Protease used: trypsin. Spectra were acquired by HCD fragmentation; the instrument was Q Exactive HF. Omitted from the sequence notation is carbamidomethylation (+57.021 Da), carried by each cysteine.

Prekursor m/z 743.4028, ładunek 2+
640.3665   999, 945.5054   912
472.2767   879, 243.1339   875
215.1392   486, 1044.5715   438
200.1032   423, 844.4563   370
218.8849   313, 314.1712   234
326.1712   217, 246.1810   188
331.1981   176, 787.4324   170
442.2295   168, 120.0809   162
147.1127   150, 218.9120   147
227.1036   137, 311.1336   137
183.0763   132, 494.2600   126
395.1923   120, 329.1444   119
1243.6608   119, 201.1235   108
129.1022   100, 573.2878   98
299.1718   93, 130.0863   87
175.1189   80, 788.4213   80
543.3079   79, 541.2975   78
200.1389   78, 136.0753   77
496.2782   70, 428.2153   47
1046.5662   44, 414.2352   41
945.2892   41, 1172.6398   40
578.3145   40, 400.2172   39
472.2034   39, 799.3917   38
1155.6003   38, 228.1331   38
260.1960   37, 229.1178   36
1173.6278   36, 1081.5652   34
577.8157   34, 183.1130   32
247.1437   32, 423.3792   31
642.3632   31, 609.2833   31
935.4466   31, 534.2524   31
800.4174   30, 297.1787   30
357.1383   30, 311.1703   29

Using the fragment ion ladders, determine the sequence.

A precursor at m/z 743.4028 with charge 2+ means a neutral mass of 1484.791 Da.

Stepping through the y ions from the C-terminus, beginning from water plus a proton (19.018):
y1 147.1127: +128.0949 = K
y2 246.1810: +99.0683 = V
y4 472.2767: +226.0957 = a gap consistent with E + P
y5 543.3079: +71.0312 = A
y6 640.3665: +97.0586 = P
y7 787.4324: +147.0659 = F
y8 844.4563: +57.0239 = G
y9 945.5054: +101.0491 = T
y10 1044.5715: +99.0661 = V
y11 1172.6398: +128.0683 = Q
y12 1243.6608: +71.0210 = A
Step from the last y ion to MH+: 242.14 = a gap consistent with E + L/I, or K + N

Reading the b ions from the N-terminus, with a proton (1.007) as the start:
b2 243.1339: +242.1266 = a gap consistent with E + L/I, or K + N
b3 314.1712: +71.0373 = A
b4 442.2295: +128.0583 = Q
b5 541.2975: +99.0680 = V

Reading, N- to C-terminus: [242.1266]AQVTGFPA[226.0957]VK (unresolved stretches are given as masses).

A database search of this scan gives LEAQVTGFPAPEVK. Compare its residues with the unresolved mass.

- LE: calculated 242.127, observed 242.1266
- PE: calculated 226.095, observed 226.0957
Calculated mass 1484.787 Da; observed 1484.791 Da.

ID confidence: 0.99
Peaks accounted for: 120.08 = imm. F, 129.10 = y1-H2O, 130.09 = y1-NH3, 147.11 = y1, 183.11 = internal VT-H2O, 200.10 = internal AQ, 200.14 = internal QV-CO, 201.12 = internal VT, 215.14 = a2, 227.10 = internal PE, 228.13 = internal QV, 229.12 = internal EV, 243.13 = b2, 246.18 = y2, 299.17 = internal AQV, 311.13 = internal EAQ-H2O, 314.17 = b3, 326.17 = internal PEV, 329.14 = internal EAQ, 395.19 = internal PAPE, 400.22 = internal AQVT, 414.24 = a4, 428.22 = internal EAQV, 442.23 = b4, 472.28 = y4, 494.26 = internal PAPEV, 541.30 = b5, 543.31 = y5, 577.82 = y11-H2O 2+, 578.31 = y11-H2O 2+ isotope, 640.37 = y6, 787.43 = y7, 844.46 = y8, 945.51 = y9, 1044.57 = y10, 1155.60 = y11-NH3, 1172.64 = y11, 1243.66 = y12